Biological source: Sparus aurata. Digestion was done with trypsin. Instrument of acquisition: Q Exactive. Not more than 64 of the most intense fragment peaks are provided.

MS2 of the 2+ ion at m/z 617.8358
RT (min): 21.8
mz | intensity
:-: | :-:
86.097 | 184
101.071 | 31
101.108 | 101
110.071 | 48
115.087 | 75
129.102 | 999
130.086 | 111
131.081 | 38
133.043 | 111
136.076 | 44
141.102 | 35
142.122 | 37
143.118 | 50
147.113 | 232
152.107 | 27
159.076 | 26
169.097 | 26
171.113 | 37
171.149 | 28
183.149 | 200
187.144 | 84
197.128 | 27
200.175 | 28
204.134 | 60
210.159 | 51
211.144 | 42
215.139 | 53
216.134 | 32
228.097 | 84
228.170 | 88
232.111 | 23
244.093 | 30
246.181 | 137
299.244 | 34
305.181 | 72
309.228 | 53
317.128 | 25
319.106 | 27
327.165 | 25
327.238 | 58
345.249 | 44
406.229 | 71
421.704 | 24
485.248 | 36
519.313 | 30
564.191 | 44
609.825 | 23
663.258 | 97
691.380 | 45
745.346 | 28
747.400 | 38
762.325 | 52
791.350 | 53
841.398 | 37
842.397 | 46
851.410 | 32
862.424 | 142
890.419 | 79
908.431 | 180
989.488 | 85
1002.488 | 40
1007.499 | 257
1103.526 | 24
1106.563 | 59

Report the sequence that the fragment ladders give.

Neutral mass 1233.657 Da (precursor m/z 617.8358, 2+).

y ladder (C-terminus first), start = water + proton (19.018):
y1 147.113: +128.095 = K
y2 246.181: +99.068 = V
y3 345.249: +99.068 = V
y? 691.380: +346.131 = an unresolved gap
y? 851.410: +160.030 = C(+57.02)
y? 908.431: +57.021 = G
y? 1007.499: +99.068 = V
y? 1106.563: +99.064 = V
Delta mass, final y ion to intact peptide (MH+): 128.10 = K

b ladder, read from the N-terminal end, beginning with a proton (1.007):
b2 228.170: +227.163 = possibly K + V (order not shown)
b3 327.238: +99.068 = V
b? 791.350: +464.112 = an unresolved gap
b? 890.419: +99.069 = V
b? 989.488: +99.069 = V
Last b ion to MH+ minus water: 227.17 = possibly K + V (order not shown)

Between the cleavages of b 791.350 and y 691.380, by the precursor mass: 247.06 = possibly C(+57.02) + S (order not shown)

Reading, N- to C-terminus: KVVGC[Carbamidomethyl][247.06 Da]VVVK (unresolved stretches are given as masses).

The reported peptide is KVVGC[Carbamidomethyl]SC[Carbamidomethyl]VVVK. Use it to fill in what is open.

SC[Carbamidomethyl] accounts for the 247.06 gap (calc. 247.063).
Total: 1233.657 Da calculated, 1233.657 Da from the precursor.

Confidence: very strong
Ions assigned:
147.113: y1
246.181: y2
345.249: y3
691.380: y6
851.410: y7
908.431: y8
1007.499: y9
1106.563: y10
228.170: b2
327.238: b3
791.350: b7
890.419: b8
989.488: b9
129.102: y1-H2O
130.086: y1-NH3
210.159: b2-H2O
211.144: b2-NH3
309.228: b3-H2O
101.108: a1
200.175: a2
299.244: a3
862.424: a8
317.128: internal VGC[Carbamidomethyl]
133.043: immonium C(cam)